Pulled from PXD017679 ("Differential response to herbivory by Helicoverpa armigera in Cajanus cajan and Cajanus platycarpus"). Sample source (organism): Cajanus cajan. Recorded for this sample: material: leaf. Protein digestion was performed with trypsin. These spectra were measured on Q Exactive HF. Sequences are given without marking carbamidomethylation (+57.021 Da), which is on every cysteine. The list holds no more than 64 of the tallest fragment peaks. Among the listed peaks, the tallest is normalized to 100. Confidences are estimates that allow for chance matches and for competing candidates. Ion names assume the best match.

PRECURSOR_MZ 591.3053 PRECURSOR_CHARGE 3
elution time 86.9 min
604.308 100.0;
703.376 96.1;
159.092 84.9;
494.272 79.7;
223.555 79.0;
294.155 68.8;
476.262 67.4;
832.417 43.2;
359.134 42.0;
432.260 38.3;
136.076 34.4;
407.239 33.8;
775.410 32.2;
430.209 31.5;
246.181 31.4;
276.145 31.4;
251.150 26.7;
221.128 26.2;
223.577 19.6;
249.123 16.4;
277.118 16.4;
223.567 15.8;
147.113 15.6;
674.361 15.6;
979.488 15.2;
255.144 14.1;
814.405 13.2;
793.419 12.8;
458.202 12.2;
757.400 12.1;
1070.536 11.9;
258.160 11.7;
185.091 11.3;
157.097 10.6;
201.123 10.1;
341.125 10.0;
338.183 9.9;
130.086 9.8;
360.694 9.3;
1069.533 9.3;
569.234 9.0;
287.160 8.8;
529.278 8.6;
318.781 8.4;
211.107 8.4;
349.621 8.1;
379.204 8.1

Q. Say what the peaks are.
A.
147.113: y1
246.181: y2
432.260: y3
604.308: y5
703.376: y6
832.417: y7
979.488: y8
157.097: b2
294.155: b3
407.239: b4
494.272: b5
793.419: b8
1069.533: b10
130.086: y1-NH3
529.278: y4-H2O
814.405: y7-H2O
276.145: b3-H2O
476.262: b5-H2O
287.160: b6-H2O++
674.361: b7-H2O
775.410: b8-H2O
185.091: internal-SP
201.123: internal-LS
221.128: internal-TF-CO
249.123: internal-TF
251.150: internal-HL
277.118: internal-FE
338.183: internal-HLS
359.134: internal-GDW
458.202: internal-VGDW
159.092: imm. W
1070.536: b10 iso1

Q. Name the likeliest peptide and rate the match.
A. GVHLSPTTFEVGDWVK
Confidence in the match: secure

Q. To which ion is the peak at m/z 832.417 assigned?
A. You are looking at y7 at m/z 832.417, which corresponds to the last 7 residues (EVGDWVK), charge 1+.

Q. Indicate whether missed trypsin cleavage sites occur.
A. Zero missed sites.

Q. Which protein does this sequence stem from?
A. RING-type E3 ubiquitin transferase (KK1_032431, A0A151RTW9), residues 850 to 865 (other genes whose proteins hold it: 1).

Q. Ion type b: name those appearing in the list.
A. b2, b3, b4, b5, b8 and b10.